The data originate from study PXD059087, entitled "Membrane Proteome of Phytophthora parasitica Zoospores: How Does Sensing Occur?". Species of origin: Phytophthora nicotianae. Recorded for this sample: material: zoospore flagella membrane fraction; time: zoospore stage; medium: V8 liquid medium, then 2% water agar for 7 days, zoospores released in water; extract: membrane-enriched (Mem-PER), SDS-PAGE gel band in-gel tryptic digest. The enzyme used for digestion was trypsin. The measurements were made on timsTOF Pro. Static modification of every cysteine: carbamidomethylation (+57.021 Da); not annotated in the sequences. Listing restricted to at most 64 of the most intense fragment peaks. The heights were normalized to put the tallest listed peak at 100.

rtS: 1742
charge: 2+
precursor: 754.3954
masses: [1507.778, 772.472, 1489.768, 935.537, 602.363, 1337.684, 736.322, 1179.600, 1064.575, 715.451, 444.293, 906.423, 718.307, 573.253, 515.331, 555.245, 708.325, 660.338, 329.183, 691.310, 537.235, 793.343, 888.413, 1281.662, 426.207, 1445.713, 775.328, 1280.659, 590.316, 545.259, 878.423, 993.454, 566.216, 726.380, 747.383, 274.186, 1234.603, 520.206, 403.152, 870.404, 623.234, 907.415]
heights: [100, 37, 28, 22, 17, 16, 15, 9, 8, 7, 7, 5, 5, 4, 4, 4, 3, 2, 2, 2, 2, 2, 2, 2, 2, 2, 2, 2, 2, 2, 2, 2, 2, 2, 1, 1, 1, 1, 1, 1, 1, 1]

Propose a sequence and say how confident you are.
1) GLGTDEYGLSAAVVR: 0.99

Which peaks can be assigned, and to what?
y2 274.19
y4 444.29
y5 515.33
y6 602.36
y7 715.45
y8 772.47
y9 935.54
y10 1064.58
y11 1179.60
y12 1280.66
y13 1337.68
b4 329.18
b6 573.25
b7 736.32
b8 793.34
b9 906.42
b10 993.45
b13 1234.60
y13-H2O 2+ 660.34
b6-H2O 555.25
b7-H2O 718.31
b8-H2O 775.33
b9-H2O 888.41
a6 545.26
a7 708.33
a9 878.42
precursor 1507.78
y12 M+1 1281.66